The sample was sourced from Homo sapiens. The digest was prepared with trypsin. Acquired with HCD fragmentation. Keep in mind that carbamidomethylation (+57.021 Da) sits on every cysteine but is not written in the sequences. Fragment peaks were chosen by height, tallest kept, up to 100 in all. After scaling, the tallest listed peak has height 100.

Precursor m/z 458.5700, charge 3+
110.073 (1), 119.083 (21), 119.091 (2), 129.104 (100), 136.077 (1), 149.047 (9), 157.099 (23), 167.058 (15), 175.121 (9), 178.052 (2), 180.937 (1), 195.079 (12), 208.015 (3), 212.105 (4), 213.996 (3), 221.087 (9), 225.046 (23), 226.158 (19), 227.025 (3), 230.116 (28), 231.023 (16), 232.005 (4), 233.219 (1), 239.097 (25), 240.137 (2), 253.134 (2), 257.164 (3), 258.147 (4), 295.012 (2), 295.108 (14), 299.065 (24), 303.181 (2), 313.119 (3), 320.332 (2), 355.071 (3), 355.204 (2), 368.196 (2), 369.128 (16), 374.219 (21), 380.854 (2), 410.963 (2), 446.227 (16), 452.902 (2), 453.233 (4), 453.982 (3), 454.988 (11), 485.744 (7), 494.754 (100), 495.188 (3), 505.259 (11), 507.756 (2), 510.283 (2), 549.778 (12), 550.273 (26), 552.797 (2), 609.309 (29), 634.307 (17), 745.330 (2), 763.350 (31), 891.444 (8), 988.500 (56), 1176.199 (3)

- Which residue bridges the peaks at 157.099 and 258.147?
  The distance between the peaks is 101.048, which fits the residue mass of threonine (T), 101.048.

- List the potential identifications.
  {"GVTQPKEEMAQR": 0.99}

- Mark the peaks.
  175.121 = y(1), 303.181 = y(2), 374.219 = y(3), 505.259 = y(4), 253.134 = y(4) 2+, 634.307 = y(5), 763.350 = y(6), 891.444 = y(7), 446.227 = y(7) 2+, 988.500 = y(8), 494.754 = y(8) 2+, 609.309 = y(10) 2+, 157.099 = b(2), 258.147 = b(3), 485.744 = y(8)-H2O 2+, 549.778 = y(9)-H2O 2+, 550.273 = y(9)-NH3 2+, 240.137 = b(3)-H2O, 368.196 = b(4)-H2O, 129.104 = a(2), 212.105 = TQ-H2O internal, 226.158 = PK internal, 230.116 = TQ internal, 355.204 = PKE internal